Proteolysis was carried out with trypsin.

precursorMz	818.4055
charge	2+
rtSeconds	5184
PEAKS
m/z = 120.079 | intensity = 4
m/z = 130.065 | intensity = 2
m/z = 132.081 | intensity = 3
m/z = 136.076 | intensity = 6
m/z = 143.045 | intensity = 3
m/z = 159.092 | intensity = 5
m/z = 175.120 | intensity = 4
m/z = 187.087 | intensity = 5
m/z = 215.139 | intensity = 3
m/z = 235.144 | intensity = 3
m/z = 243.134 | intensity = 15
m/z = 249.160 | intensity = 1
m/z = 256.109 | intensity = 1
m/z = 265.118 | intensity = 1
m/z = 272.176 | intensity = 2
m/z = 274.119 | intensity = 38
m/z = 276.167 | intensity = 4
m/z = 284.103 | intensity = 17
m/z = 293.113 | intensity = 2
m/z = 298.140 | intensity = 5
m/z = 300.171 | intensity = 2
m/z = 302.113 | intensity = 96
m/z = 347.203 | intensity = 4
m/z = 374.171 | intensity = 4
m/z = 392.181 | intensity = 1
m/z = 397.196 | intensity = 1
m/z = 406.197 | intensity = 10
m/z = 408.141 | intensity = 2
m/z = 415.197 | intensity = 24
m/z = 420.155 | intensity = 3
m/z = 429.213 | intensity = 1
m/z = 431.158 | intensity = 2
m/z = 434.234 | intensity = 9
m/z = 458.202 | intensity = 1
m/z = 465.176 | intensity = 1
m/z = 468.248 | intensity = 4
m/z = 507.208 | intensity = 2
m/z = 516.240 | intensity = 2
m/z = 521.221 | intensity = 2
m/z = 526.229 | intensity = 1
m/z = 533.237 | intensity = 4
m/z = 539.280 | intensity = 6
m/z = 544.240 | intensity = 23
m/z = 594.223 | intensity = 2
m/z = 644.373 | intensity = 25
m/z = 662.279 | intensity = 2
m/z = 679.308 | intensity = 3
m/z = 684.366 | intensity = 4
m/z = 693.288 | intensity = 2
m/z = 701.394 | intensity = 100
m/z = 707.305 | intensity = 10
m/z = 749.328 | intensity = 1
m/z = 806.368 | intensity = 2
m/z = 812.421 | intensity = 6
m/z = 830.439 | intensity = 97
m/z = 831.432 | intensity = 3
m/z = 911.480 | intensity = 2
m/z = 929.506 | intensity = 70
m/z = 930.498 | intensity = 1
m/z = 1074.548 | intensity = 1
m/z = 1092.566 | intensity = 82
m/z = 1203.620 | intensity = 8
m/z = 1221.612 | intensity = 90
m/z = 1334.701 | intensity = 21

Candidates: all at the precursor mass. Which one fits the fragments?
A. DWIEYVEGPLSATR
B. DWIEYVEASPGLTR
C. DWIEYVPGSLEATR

A, namely DWIEYVEGPLSATR. Looking at matched b and y ions, we get 16 for A, 13 for B and 13 for C.

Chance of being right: 99%
Assignments: 136.076 = imm(Y) | 159.092 = imm(W) | 175.120 = y1 | 215.139 = int(IE-28) | 243.134 = int(IE) | 265.118 = int(EY-28) | 272.176 = int(WI-28) | 274.119 = a2 | 276.167 = y2 | 284.103 = b2-18 | 293.113 = int(EY) | 300.171 = int(WI) | 302.113 = b2 | 347.203 = y3 | 374.171 = int(EYV-18) | 392.181 = int(EYV) | 406.197 = int(IEY) | 415.197 = b3 | 429.213 = int(WIE) | 434.234 = y4 | 521.221 = int(EYVE) | 526.229 = b4-18 | 544.240 = b4 | 644.373 = y6 | 679.308 = a5 | 684.366 = y7-17 | 701.394 = y7 | 707.305 = b5 | 806.368 = b6 | 812.421 = y8-18 | 830.439 = y8 | 929.506 = y9 | 1074.548 = y10-18 | 1092.566 = y10 | 1221.612 = y11 | 1334.701 = y12